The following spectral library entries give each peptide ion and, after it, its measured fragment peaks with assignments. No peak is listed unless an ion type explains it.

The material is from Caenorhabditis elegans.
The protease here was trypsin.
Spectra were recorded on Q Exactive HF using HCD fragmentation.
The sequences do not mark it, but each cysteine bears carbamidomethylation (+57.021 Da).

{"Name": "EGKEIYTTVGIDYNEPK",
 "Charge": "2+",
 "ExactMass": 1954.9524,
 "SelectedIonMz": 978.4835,
 "mz_array": [147.11,186.12,226.15,244.17,297.16,315.17,355.20,373.21,426.20,428.25,444.21,487.25,529.30,539.28,557.29,650.31,702.34,720.36,765.35,803.39,821.40,878.43,935.45,969.48,969.98,1021.52,1034.52,1135.56,1236.61,1381.66,1399.68,1512.77,1641.81,1712.80],
 "intensity_array": [124,201,132,1000,397,210,239,103,784,95,919,170,149,356,573,464,103,177,331,78,123,130,792,103,163,78,283,452,778,93,952,309,200,94],
 "assignment": ["y1","int GK","y2-H2O","y2","b3-H2O","b3","y3-H2O","y3","b4-H2O","int GKEI","b4","y4","a5","b5-H2O","b5","y5","b6-H2O","b6","y6","b7-H2O","b7","y7","y8","precursor-H2O²⁺","precursor-H2O²⁺+i","b9","y9","y10","y11","y12-H2O","y12","y13","y14","b15"]}
ID confidence: firm, 99%